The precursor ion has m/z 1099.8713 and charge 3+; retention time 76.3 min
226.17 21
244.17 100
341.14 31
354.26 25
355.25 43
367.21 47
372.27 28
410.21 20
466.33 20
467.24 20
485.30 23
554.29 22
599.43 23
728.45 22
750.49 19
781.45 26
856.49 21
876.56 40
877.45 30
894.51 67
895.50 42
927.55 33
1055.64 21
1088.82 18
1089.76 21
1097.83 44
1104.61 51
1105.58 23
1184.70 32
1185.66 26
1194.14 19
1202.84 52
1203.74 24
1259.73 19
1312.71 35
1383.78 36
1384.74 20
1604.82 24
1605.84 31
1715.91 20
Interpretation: GSPDQPQALPLPEQAQEQAQEQAQEQVQPK (highly likely, 90%)
Modified residues: none
Calculated monoisotopic mass: 3296.5909 Da
Error: +0.3 ppm
Intensity explained: 70%
Bond coverage: 14 of 29
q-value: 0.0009
Observed mass: 3296.592 Da
Ion assignments: [(226.17, "y2-H2O"), (244.17, "y2"), (354.26, "y3-H2O"), (355.25, "y3-NH3"), (372.27, "y3"), (467.24, "b5-H2O"), (485.30, "b5"), (554.29, "a6"), (599.43, "y5"), (728.45, "y6"), (781.45, "b8"), (856.49, "y7"), (894.51, "b9"), (895.50, "b9 iso1"), (927.55, "y8"), (1055.64, "y9"), (1088.82, "y19-H2O++"), (1097.83, "y19++"), (1104.61, "b11"), (1105.58, "b11 iso1"), (1184.70, "y10"), (1185.66, "y10 iso1"), (1202.84, "y21++"), (1312.71, "y11"), (1383.78, "y12"), (1384.74, "y12 iso1")]

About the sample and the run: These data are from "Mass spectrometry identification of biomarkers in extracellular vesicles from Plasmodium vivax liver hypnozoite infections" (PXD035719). Recorded for this sample: material: plasma extracellular vesicles. The peptides come from proteins digested with trypsin. Measured on Orbitrap Fusion Lumos (HCD). Fragment m/z values are accurate only to about 0.5.